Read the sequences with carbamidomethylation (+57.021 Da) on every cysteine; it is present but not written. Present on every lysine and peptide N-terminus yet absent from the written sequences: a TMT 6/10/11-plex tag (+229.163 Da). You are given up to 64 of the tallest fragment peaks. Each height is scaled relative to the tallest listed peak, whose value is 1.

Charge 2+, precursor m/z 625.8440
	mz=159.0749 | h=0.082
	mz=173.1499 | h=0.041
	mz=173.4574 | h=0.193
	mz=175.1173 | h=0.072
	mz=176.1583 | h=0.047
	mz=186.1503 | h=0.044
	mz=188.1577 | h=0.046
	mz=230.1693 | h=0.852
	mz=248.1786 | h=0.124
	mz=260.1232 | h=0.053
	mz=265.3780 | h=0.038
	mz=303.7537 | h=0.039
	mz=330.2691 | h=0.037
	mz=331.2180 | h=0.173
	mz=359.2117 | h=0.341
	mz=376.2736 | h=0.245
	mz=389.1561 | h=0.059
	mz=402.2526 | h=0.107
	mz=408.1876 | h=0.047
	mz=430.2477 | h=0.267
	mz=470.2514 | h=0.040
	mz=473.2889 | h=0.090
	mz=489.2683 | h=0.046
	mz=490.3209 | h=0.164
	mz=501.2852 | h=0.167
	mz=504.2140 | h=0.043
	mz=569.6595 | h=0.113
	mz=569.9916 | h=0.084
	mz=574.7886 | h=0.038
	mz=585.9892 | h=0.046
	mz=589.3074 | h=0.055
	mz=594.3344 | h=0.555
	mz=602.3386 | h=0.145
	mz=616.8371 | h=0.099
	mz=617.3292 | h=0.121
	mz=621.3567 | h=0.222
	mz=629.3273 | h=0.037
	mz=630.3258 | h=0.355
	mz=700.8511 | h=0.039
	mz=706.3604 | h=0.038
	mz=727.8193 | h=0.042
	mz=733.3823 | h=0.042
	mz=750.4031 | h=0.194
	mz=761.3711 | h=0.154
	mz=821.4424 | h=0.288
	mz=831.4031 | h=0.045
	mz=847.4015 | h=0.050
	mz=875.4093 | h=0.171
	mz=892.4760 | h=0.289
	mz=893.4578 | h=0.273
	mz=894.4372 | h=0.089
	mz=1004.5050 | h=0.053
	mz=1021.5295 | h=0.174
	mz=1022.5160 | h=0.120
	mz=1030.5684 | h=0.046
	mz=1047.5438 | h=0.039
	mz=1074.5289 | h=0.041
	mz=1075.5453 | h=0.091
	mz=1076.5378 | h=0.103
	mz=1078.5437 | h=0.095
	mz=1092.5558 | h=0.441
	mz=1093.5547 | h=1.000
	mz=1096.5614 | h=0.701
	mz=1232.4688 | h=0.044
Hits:
#1 EAAEMNK (prob. 0.99)
Molecular formula: C47[13C]8H93N11[15N]2O17S; Monoisotopic mass: 1249.6742 Da; Mass error: -0.6 ppm; Matched intensity: 43%; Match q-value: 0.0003; Order not fixed by the main ion series: none
Matched peaks: intact tag (230.1693) | b4 (630.3258) | b1 (359.2117) | y6 (892.4760) | y5 (821.4424) | b2 (430.2477) | y1 (376.2736) | y3 (621.3567) | y4 (750.4031) | a1 (331.2180) | b6 (875.4093) | b3 (501.2852) | y2 (490.3209) | b5 (761.3711) | precursor-NH3++ (617.3292) | a2 (402.2526) | precursor-H2O++ (616.8371) | a3 (473.2889) | y4-NH3 (733.3823)

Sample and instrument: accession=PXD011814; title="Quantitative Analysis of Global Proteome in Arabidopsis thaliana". Origin (species): Arabidopsis thaliana. Quantitative proteomics of Arabidopsis thaliana seedlings comparing the gr1 mutant with wild type. Samples were TMT 6-plex labelled, pooled and fractionated by high pH reverse-phase HPLC, so each run is one fraction of the mixed sample. The sample: material: seedling. Digestion enzyme: trypsin. Fragment spectra were generated by HCD and measured on Q Exactive.